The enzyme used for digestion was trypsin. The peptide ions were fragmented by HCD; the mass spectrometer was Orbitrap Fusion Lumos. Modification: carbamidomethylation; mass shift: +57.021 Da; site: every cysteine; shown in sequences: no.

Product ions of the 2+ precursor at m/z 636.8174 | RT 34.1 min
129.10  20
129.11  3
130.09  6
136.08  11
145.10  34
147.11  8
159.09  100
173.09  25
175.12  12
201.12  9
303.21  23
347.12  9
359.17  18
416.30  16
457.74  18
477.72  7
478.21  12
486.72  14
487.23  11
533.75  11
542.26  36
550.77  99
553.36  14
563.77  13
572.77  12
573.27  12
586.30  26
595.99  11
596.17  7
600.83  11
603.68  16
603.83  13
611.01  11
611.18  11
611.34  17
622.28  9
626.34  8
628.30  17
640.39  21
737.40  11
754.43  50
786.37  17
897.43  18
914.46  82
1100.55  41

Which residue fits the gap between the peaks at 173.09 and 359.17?
Peak-to-peak difference 186.08; matches tryptophan (W), residue mass 186.08.

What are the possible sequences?
TAWCNSHLRK (confident)

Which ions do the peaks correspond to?
| m/z | ion |
|---|---|
| 147.11 | y1 |
| 303.21 | y2 |
| 416.30 | y3 |
| 553.36 | y4 |
| 640.39 | y5 |
| 754.43 | y6 |
| 914.46 | y7 |
| 457.74 | y7++ |
| 1100.55 | y8 |
| 550.77 | y8++ |
| 586.30 | y9++ |
| 173.09 | b2 |
| 359.17 | b3 |
| 563.77 | b9++ |
| 129.10 | y1-H2O |
| 130.09 | y1-NH3 |
| 737.40 | y6-NH3 |
| 897.43 | y7-NH3 |
| 542.26 | y8-NH3++ |
| 145.10 | a2 |
| 628.30 | precursor-NH3++ |
| 347.12 | int(WC) |
| 159.09 | W immonium |

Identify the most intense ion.
Ion: W immonium. m/z: 159.09. Corresponds to the immonium ion of tryptophan.